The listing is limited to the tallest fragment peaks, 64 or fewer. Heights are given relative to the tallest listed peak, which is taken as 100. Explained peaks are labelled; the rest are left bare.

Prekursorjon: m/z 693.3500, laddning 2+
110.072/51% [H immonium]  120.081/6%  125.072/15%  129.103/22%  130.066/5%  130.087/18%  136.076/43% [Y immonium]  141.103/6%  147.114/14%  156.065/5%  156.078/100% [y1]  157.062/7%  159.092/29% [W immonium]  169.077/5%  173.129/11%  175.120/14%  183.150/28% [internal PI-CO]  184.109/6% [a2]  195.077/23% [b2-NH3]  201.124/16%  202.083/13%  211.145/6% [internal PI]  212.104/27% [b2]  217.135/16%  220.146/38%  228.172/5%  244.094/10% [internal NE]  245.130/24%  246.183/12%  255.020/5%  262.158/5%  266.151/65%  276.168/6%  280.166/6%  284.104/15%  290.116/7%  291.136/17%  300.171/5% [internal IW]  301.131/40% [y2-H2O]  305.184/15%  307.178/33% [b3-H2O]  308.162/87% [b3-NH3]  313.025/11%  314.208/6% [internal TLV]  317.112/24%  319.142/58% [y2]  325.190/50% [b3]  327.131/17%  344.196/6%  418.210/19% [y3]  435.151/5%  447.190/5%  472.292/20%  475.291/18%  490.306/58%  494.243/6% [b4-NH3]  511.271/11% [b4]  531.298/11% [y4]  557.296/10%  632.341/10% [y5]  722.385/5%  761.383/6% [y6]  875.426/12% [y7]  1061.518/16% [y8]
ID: NPIWNETLVYH [0.99]
PTMs: none
Molecular formula: C65H92N16O18
Precursor error: +5.7 ppm
Intensity explained: 55%
Taxon: Homo sapiens
Order taken from the database: N1-P2

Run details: The analysed material came from Homo sapiens. Frag. method: HCD.